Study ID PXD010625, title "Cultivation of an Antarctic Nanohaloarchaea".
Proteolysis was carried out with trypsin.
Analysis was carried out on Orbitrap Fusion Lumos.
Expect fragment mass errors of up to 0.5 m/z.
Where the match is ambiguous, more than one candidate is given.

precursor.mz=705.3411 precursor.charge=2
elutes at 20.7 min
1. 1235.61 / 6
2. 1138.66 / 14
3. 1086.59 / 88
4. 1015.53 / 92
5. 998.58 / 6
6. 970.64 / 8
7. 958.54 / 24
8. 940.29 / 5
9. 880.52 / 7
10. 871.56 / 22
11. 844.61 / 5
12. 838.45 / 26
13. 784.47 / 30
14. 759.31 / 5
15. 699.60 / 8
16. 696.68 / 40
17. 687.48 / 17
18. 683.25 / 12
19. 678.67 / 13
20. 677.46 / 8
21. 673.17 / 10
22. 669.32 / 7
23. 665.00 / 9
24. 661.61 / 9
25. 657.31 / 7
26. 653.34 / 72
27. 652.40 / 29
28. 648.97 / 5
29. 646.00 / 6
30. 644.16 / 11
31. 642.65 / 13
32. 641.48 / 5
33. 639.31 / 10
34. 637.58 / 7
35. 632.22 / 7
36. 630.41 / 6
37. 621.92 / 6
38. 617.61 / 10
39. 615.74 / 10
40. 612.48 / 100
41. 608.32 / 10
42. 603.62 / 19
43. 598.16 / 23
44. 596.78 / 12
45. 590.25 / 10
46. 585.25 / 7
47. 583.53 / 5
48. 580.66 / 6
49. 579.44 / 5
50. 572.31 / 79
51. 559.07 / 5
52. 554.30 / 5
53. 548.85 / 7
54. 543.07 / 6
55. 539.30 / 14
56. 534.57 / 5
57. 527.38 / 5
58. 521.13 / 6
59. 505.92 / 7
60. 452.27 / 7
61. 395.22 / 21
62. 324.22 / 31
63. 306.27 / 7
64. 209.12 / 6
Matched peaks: {"306.27": "b3-18", "324.22": "b3", "395.22": "b4", "452.27": "b5", "539.30": "b6", "572.31": "y6", "608.32": "b7-18", "612.48": "y13(2+)", "669.32": "y7-18", "687.48": "y7", "696.68": "parent-18(2+)", "784.47": "y8", "838.45": "b9", "871.56": "y9", "958.54": "y10", "998.58": "y11-17", "1015.53": "y11", "1086.59": "y12", "1235.61": "b14"}
Top hit: SVHAGSSPDPATGAR
Conf.: secure, 99%
PTMs: none; Molecular formula: C57H92N20O22; Explained intensity: 58%; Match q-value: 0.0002; Order not fixed by the main ion series: S1-V2, P10-A14